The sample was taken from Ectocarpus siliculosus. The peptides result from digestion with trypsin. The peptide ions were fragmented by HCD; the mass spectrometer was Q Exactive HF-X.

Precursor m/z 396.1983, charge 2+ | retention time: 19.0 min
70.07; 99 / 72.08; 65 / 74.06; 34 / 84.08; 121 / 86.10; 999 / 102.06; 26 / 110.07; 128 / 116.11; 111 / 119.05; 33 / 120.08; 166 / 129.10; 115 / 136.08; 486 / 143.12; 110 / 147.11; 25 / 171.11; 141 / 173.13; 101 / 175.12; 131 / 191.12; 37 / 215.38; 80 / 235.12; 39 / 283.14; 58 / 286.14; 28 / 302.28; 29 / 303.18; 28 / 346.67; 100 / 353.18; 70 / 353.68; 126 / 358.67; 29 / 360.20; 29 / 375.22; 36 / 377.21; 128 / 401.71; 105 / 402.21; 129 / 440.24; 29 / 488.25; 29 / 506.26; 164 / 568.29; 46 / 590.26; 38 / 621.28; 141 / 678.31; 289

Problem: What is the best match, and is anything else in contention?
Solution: LGDETTR (98%)

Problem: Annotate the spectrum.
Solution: [(175.12, "y1"), (377.21, "y3"), (506.26, "y4"), (621.28, "y5"), (678.31, "y6"), (171.11, "b2"), (286.14, "b3"), (488.25, "y4-H2O"), (143.12, "a2"), (74.06, "Imm-T"), (86.10, "Imm-L/I"), (102.06, "Imm-E")]

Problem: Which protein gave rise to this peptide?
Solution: Photosystem II CP47 reaction center protein (psbB, D1J718), residues 499 to 505.

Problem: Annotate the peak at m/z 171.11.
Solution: Peak m/z 171.11 -> b2: the first 2 residues (LG), charge 1+.

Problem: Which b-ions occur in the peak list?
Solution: b2 and b3.